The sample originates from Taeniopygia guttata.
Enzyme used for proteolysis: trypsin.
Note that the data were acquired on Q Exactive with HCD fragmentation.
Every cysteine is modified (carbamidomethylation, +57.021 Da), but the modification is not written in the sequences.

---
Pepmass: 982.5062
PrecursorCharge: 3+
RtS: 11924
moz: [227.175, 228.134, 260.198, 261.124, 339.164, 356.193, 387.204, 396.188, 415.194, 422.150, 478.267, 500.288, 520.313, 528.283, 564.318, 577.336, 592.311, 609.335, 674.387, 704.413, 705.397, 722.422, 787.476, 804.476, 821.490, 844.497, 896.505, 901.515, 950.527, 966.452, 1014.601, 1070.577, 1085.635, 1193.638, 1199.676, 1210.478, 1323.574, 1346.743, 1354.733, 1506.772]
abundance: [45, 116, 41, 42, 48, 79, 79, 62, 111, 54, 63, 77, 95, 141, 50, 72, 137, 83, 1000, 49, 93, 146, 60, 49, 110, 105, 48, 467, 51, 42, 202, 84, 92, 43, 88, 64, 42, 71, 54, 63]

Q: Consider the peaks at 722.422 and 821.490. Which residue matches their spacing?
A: The gap is 99.068, which matches valine (V), residue mass 99.068.

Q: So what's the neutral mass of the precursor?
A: 2944.497 Da [(m/z − 1.00728) × 3].

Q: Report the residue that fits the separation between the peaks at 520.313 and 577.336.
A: The separation is 57.023, consistent with glycine (G) at residue mass 57.021.

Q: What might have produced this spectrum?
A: QVQGPVIVEDTCLCFNALGGLPGPYIK (0.99)

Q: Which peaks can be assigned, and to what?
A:
| m/z | ion |
|---|---|
| 260.198 | y2 |
| 520.313 | y4 |
| 577.336 | y5 |
| 674.387 | y6 |
| 787.476 | y7 |
| 844.497 | y8 |
| 901.515 | y9 |
| 1014.601 | y10 |
| 1085.635 | y11 |
| 1199.676 | y12 |
| 1346.743 | y13 |
| 1506.772 | y14 |
| 228.134 | b2 |
| 356.193 | b3 |
| 609.335 | b6 |
| 722.422 | b7 |
| 821.490 | b8 |
| 950.527 | b9 |
| 339.164 | b3-NH3 |
| 396.188 | b4-NH3 |
| 592.311 | b6-NH3 |
| 704.413 | b7-H2O |
| 705.397 | b7-NH3 |
| 261.124 | internal-PY |
| 415.194 | internal-PGPY |
| 422.150 | internal-CFN |
| 528.283 | internal-PGPYI |

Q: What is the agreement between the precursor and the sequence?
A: That is an error of +4.8 ppm, since the calculated m/z is 982.5015.

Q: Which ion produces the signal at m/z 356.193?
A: The peak at m/z 356.193 belongs to b3, i.e. the first 3 residues (QVQ), charge 1+.

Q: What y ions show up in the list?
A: y2, y4, y5, y6, y7, y8, y9, y10, y11, y12, y13 and y14.